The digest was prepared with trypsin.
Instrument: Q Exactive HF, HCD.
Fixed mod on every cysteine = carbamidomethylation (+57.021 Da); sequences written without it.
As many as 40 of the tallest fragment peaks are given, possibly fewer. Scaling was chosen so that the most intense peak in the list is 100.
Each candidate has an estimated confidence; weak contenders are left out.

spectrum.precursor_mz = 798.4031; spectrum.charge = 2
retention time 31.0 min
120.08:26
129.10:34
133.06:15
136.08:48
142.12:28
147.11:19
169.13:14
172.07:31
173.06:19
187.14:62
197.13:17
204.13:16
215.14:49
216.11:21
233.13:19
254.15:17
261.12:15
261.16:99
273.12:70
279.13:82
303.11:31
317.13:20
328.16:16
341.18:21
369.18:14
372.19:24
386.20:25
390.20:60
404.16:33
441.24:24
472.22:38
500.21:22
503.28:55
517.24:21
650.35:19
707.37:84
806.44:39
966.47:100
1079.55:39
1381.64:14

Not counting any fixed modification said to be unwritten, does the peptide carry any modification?
No modification to report.

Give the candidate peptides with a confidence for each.
#1 ITGNMICVGFLEGGK (prob. 0.99)

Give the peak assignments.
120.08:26 imm. F
129.10:34 y1-H2O
133.06:15 unknown
136.08:48 unknown
142.12:28 unknown
147.11:19 y1
169.13:14 unknown
172.07:31 int GN
173.06:19 unknown
187.14:62 a2
197.13:17 b2-H2O
204.13:16 y2
215.14:49 b2
216.11:21 unknown
233.13:19 unknown
254.15:17 b3-H2O
261.12:15 unknown
261.16:99 y3
273.12:70 int TGN
279.13:82 unknown
303.11:31 int GNM
317.13:20 int CVG
328.16:16 unknown
341.18:21 unknown
369.18:14 b4-NH3
372.19:24 y4-H2O
386.20:25 b4
390.20:60 y4
404.16:33 int TGNM
441.24:24 unknown
472.22:38 unknown
500.21:22 b5-NH3
503.28:55 y5
517.24:21 b5
650.35:19 y6
707.37:84 y7
806.44:39 y8
966.47:100 y9
1079.55:39 y10
1381.64:14 unknown

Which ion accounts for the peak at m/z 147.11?
The peak at m/z 147.11 is the ion y1, which here means the last residue (K), charge 1+.